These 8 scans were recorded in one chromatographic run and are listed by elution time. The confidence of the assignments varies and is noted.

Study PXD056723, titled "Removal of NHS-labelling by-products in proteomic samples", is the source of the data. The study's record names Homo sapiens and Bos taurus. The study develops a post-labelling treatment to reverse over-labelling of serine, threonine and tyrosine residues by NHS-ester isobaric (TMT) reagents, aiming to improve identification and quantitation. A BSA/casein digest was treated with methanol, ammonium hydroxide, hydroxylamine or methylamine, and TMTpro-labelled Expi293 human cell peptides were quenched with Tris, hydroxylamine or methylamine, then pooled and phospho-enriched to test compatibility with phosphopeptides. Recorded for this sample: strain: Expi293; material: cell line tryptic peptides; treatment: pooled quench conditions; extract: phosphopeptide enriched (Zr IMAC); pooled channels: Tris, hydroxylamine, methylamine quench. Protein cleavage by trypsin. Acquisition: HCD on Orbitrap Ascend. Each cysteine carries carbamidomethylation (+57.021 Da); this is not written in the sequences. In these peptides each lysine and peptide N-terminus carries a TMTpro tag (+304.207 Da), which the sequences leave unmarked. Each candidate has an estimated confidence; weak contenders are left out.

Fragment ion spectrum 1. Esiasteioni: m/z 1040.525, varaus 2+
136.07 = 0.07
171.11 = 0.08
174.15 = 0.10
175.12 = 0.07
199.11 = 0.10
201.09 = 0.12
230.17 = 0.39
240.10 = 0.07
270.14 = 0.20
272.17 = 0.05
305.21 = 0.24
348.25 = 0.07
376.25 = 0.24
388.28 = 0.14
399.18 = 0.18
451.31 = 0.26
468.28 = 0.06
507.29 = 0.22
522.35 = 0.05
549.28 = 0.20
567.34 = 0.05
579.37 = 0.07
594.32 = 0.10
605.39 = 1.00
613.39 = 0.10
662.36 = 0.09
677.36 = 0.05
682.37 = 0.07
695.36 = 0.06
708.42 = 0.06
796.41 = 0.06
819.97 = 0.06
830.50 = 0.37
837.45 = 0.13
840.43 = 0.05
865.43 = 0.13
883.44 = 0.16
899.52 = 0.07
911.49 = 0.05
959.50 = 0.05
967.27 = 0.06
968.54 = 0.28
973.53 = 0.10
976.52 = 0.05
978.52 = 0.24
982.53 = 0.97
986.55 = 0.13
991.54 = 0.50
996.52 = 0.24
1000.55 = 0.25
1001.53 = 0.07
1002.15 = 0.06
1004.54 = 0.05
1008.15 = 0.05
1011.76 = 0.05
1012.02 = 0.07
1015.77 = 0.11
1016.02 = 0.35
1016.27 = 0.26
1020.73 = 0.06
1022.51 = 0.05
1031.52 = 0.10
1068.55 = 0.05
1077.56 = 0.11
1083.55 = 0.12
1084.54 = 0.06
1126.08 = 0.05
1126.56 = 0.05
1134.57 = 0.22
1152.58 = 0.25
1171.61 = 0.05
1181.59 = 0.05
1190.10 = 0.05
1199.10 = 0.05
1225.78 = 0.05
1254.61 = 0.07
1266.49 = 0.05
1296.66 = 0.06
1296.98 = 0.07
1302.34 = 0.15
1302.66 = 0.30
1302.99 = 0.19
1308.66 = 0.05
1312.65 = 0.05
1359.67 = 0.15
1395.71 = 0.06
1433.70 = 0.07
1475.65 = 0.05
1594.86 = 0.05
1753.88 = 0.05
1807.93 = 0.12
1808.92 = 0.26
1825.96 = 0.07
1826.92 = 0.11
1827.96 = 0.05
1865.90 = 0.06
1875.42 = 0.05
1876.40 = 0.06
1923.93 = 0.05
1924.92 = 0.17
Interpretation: AMSTTSISS[Phospho]PQPGK
Estimated probability: 99%
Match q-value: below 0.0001; Order taken from the database: P10-Q11, P12-G13
Peaks accounted for:
mz,ion
305.21,whole tag
348.25,a1
376.25,b1
451.31,y1
507.29,b2
594.32,b3
605.39,y3
677.36,b4-H2O
695.36,b4
796.41,b5
830.50,y5
865.43,b6-H2O
883.44,b6
899.52,y6-H3PO4
978.52,b7-H2O
986.55,y7-H3PO4
991.54,prec-H3PO4++
996.52,b7
1031.52,prec-H2O++
1083.55,b8
1084.54,y7
1152.58,b9-H3PO4
1475.65,b11

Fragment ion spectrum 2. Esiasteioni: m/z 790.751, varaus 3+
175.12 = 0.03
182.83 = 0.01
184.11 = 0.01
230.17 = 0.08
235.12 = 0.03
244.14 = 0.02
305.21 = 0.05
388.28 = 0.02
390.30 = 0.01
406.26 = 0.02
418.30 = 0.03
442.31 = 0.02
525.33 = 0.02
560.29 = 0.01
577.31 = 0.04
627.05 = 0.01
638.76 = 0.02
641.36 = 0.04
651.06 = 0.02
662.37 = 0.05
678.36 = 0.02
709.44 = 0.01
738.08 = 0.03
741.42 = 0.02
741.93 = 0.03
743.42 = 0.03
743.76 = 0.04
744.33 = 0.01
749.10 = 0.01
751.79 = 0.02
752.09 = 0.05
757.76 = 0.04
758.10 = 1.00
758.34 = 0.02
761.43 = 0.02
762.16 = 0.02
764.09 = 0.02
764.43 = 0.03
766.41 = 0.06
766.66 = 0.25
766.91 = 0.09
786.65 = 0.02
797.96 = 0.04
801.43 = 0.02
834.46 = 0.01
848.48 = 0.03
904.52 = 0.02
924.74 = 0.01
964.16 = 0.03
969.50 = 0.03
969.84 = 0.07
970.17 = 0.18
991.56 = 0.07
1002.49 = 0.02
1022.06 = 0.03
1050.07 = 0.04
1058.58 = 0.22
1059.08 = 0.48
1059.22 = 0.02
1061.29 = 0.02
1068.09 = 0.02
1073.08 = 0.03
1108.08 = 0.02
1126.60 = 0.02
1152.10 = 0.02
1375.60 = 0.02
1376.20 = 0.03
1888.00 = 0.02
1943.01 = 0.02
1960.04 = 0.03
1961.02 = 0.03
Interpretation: TAQEKDSLITPHVS[Phospho]R
Estimated probability: 95%
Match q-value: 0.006; Order taken from the database: A2-D6, S7-L8, P11-S14
Peaks accounted for:
mz,ion
175.12,y1
244.14,y2-H3PO4
305.21,whole tag
406.26,b1
577.31,y5-H3PO4
641.36,b6++
678.36,y6-H3PO4
741.42,b8++
758.10,prec-H3PO4+++
758.34,y6-H2O
797.96,b9++
834.46,y12-H3PO4++
848.48,b10++
904.52,y8-H3PO4
991.56,y9-H3PO4

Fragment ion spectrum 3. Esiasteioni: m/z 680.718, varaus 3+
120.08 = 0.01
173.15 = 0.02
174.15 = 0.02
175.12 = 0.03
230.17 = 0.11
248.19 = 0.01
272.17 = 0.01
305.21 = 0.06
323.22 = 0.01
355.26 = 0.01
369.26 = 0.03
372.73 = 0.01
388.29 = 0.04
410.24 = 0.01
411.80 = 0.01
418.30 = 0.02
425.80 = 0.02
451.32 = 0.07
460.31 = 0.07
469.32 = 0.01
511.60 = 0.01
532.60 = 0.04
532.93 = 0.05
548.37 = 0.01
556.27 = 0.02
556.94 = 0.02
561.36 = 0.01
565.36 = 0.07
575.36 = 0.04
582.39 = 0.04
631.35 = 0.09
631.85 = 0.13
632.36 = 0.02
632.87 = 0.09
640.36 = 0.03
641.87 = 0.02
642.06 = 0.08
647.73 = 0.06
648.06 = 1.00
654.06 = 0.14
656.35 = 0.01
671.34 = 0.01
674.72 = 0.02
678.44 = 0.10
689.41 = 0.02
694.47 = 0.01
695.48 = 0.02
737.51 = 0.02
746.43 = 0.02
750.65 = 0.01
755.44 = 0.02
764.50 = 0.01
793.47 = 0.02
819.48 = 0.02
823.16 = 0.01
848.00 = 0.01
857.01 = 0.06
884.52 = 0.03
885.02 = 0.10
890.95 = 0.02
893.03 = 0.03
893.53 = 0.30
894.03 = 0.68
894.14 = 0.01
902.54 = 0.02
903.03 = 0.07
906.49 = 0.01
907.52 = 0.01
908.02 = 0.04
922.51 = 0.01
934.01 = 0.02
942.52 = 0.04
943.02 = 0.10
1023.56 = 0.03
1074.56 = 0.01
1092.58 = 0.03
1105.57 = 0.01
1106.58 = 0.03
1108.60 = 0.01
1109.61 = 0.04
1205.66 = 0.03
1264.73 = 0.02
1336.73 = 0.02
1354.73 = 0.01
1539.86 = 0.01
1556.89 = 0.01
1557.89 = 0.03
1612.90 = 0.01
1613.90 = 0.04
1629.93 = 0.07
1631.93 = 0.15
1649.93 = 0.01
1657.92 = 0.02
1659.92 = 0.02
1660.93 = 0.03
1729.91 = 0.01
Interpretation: KIS[Phospho]TEDINK
Estimated probability: 98%
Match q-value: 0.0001; Order taken from the database: none
Peaks accounted for:
mz,ion
305.21,whole tag
369.26,b1++
425.80,b2++
451.32,y1
460.31,b3-H3PO4++
565.36,y2
575.36,b5-H3PO4++
632.87,b6-H3PO4++
648.06,prec-H3PO4+++
674.72,prec-H2O+++
678.44,y3
689.41,b7-H3PO4++
737.51,b1
746.43,b8-H3PO4++
793.47,y4
922.51,y5
1023.56,y6
1092.58,y7-H3PO4
1205.66,y8-H3PO4
1264.73,b6-H3PO4

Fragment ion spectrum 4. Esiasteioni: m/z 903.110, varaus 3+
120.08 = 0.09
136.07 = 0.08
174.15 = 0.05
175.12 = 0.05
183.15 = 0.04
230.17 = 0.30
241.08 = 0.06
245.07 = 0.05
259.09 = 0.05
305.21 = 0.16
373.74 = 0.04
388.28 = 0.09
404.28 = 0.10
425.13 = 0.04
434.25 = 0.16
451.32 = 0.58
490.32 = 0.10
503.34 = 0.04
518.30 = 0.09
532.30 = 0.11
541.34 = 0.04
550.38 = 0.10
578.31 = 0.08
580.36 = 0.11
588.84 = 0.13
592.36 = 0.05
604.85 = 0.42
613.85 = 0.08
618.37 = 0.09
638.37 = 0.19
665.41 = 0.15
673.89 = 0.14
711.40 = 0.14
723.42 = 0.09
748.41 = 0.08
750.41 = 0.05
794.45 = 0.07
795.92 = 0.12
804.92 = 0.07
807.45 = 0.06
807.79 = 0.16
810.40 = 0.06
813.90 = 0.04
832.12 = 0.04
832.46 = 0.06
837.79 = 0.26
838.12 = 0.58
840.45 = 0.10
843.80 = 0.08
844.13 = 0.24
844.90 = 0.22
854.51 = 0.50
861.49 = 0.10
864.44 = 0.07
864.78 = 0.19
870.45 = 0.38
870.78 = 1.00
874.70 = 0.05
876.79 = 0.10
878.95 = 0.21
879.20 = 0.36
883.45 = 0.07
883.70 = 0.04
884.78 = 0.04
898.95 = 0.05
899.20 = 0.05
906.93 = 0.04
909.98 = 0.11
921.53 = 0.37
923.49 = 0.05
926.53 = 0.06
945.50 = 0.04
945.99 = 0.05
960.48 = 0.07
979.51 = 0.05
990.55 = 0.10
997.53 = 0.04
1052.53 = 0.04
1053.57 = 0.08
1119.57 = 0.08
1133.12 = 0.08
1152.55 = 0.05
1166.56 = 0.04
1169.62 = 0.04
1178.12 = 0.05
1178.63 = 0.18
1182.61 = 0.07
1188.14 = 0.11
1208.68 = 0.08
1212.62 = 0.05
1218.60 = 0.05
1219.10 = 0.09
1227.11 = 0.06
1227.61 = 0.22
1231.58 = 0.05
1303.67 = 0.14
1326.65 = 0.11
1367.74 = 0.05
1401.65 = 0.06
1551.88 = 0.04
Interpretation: EIKCS[Phospho]PSES[Phospho]PLMEK
Estimated probability: 95%
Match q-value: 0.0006; Order taken from the database: I2-K3, C4-S5, P6-E8, P10-L11
Peaks accounted for:
mz,ion
305.21,whole tag
434.25,b1
451.32,y1
490.32,b3++
580.36,y2
604.85,b5-H3PO4++
711.40,y3
807.45,y4-NH3
810.40,b8++
844.90,b9-H3PO4++
870.45,prec-H3PO4+++
870.78,prec-H3PO4+++ 13C
921.53,y5
990.55,y6-H3PO4
1208.68,b5-H3PO4
1303.67,y9-H3PO4
1401.65,y9

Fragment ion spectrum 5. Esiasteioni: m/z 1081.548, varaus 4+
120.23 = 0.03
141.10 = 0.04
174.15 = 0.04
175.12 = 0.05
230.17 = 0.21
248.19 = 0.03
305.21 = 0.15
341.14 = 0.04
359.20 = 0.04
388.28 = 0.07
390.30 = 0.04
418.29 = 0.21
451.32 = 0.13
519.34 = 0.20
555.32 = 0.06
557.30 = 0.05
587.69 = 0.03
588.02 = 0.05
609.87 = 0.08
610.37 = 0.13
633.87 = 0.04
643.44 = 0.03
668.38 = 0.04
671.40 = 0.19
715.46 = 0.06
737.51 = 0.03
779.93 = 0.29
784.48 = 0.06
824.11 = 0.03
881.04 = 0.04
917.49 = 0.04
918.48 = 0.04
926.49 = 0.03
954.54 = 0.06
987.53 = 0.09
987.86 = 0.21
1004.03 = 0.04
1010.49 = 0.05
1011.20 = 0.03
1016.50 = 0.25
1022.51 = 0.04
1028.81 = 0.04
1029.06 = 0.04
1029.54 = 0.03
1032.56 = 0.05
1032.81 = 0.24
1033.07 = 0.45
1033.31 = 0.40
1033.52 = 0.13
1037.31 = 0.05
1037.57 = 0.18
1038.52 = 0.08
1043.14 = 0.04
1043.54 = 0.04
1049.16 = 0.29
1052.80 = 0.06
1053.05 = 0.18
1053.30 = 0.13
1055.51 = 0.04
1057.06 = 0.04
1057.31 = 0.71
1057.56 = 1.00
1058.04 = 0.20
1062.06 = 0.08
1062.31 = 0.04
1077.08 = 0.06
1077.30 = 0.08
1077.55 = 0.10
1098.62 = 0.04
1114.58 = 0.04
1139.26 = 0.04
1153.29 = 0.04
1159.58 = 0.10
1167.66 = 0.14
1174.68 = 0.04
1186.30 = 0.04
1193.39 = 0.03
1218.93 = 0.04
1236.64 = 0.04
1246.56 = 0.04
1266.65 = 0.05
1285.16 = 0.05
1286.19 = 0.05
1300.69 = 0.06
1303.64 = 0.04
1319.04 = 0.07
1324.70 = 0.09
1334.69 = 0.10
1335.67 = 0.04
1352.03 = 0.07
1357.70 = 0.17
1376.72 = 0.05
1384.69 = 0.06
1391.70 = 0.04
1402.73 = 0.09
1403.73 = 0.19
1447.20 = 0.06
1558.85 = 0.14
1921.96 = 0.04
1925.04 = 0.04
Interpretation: LTPVS[Phospho]LSNS[Phospho]PIKGADCQEVPQDKDGYK
Estimated probability: 65%
Other contenders: LTPVSLS[Phospho]NS[Phospho]PIKGADCQEVPQDKDGYK, 20%
Too few site-determining ions to place the modification firmly.
Peaks accounted for (top candidate):
mz,ion
305.21,whole tag
390.30,a1
418.29,b1
451.32,y1
519.34,b2
609.87,y5++
671.40,y3
715.46,b4
779.93,y8++
784.48,b5-H3PO4
917.49,y16+++
954.54,b12-H3PO4++
987.53,y18+++
987.86,y18+++ 13C
1057.06,prec-H3PO4++++
1077.30,prec-NH3++++
1077.55,prec-NH3++++ 13C
1098.62,b8-H3PO4
1159.58,y15++
1558.85,y8

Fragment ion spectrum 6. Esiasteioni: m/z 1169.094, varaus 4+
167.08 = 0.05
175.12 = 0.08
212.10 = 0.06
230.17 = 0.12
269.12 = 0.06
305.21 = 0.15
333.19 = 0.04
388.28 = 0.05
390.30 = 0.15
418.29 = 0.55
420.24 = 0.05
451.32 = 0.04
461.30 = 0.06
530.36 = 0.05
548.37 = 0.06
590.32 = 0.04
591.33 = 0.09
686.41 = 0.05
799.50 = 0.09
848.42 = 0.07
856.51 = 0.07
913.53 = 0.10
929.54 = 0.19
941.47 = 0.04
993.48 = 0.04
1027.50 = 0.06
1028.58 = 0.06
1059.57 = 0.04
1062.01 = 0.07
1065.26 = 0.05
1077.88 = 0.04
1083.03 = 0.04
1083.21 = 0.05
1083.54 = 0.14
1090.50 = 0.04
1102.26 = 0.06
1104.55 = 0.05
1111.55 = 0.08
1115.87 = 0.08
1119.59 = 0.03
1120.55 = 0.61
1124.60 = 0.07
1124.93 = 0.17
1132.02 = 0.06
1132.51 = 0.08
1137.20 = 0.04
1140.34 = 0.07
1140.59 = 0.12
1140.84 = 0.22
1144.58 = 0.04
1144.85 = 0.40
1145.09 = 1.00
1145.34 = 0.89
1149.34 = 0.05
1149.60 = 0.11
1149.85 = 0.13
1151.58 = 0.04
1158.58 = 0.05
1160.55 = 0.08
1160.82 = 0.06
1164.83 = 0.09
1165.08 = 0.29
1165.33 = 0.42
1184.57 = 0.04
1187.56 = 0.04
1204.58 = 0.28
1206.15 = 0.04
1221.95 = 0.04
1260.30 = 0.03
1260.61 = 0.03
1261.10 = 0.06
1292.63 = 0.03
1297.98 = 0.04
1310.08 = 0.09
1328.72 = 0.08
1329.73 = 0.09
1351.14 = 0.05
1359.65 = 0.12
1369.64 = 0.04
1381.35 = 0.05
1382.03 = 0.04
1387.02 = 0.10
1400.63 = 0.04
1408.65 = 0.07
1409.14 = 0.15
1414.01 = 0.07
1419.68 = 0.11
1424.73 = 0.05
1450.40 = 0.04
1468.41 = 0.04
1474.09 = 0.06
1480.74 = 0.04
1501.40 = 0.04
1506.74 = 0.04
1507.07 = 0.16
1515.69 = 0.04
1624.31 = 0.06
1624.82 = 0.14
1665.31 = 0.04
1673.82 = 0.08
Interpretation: LPNGLGGPNGFPKPTPEEGPPELNRQS[Phospho]PNSSSAAASVASR
Estimated probability: 90%
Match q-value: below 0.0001; Order taken from the database: N3-G4, P8-F11, P14-T15, P16-E18, G19-S27, P28-N29, S30-A34, A35-V37, A38-S39
Peaks accounted for:
mz,ion
175.12,y1
212.10,internal GGP
269.12,internal PNG
305.21,whole tag
333.19,y3
390.30,a1
418.29,b1
590.32,y6
686.41,b4
799.50,b5
856.51,b6
913.53,b7
929.54,b13++
993.48,y11
1028.58,b15++
1083.03,y22-H3PO4++
1083.54,y28+++
1090.50,y12-NH3
1115.87,y29+++
1132.02,y22++
1144.58,prec-H3PO4++++
1164.83,prec-NH3++++
1165.08,prec-NH3++++ 13C
1165.33,prec-NH3++++ 13C2
1187.56,y13-NH3
1204.58,y13
1206.15,b18++
1260.61,y25-H3PO4++
1328.72,b11
1329.73,b11 13C
1359.65,y27-H3PO4++
1387.02,y38+++
1408.65,y27++
1409.14,y27++ 13C
1624.31,y29-H3PO4++

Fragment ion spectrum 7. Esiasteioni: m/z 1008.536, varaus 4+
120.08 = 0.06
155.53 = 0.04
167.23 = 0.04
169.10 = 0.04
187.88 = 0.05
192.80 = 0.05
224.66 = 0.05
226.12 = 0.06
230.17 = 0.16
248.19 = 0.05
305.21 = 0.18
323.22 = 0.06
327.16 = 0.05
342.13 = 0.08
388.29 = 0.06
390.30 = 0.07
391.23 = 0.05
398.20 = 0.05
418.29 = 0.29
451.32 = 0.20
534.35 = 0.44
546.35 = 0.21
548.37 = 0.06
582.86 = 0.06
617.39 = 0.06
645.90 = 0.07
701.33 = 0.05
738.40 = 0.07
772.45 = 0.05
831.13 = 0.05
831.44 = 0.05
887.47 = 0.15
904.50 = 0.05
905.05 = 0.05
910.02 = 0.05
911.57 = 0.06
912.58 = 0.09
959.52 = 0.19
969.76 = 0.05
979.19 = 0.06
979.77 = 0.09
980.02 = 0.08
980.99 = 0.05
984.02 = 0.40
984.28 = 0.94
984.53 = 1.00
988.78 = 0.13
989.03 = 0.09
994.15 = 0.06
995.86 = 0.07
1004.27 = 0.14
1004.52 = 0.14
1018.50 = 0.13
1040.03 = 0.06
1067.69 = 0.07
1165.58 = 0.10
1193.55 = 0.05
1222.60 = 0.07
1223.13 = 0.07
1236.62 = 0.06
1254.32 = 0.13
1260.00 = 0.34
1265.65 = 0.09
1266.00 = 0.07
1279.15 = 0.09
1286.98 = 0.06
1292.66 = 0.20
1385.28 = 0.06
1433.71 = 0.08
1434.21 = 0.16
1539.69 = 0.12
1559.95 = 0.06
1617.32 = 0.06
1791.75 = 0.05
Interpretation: IQPEDMFVCDINEKDISGPS[Phospho]PSKK
Estimated probability: 90%
Order taken from the database: P3-E4, V8-D10, I11-I16, S17-S20, P21-K23
Peaks accounted for:
mz,ion
120.08,immonium F
305.21,whole tag
342.13,internal PED
390.30,a1
418.29,b1
451.32,y1
534.35,y4++
546.35,b2
617.39,y6-H3PO4++
645.90,y7-H3PO4++
738.40,y8++
772.45,b4
887.47,b5
984.02,prec-H3PO4++++
984.28,prec-H3PO4++++ 13C
984.53,prec-H3PO4++++ 13C2
1004.27,prec-NH3++++
1004.52,prec-NH3++++ 13C
1018.50,b6
1067.69,y4
1165.58,b7
1433.71,b20-H3PO4++
1434.21,b20-H3PO4++ 13C
1539.69,b10

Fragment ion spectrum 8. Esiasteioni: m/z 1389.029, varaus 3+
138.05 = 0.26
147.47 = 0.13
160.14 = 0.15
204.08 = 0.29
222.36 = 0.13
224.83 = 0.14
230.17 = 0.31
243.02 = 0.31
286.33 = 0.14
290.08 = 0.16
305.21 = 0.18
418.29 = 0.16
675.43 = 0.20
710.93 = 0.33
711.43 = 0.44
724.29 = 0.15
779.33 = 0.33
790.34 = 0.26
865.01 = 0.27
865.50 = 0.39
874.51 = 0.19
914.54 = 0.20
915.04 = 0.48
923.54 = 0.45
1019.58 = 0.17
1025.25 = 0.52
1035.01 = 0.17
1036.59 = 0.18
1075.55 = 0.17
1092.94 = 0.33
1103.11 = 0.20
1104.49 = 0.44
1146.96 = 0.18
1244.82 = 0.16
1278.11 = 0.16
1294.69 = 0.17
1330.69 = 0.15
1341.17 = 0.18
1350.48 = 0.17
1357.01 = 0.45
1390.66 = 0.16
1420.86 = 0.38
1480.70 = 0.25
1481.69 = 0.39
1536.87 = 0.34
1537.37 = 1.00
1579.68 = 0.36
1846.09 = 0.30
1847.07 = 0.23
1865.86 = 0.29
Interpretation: LQALKEEPQTVPEMPGETPPLS[Phospho]PIDMESQER
Estimated probability: 55%
Peaks accounted for:
mz,ion
305.21,whole tag
418.29,b1
675.43,internal LKE
710.93,b7++
711.43,b7++ 13C
779.33,y6
865.01,b10-H2O++
865.50,b10-NH3++
914.54,b11-H2O++
915.04,b11-NH3++
923.54,b11++
1036.59,b13++
1104.49,y9
1420.86,b7
1480.70,y13-H3PO4
1846.09,b11
1865.86,y30-NH3++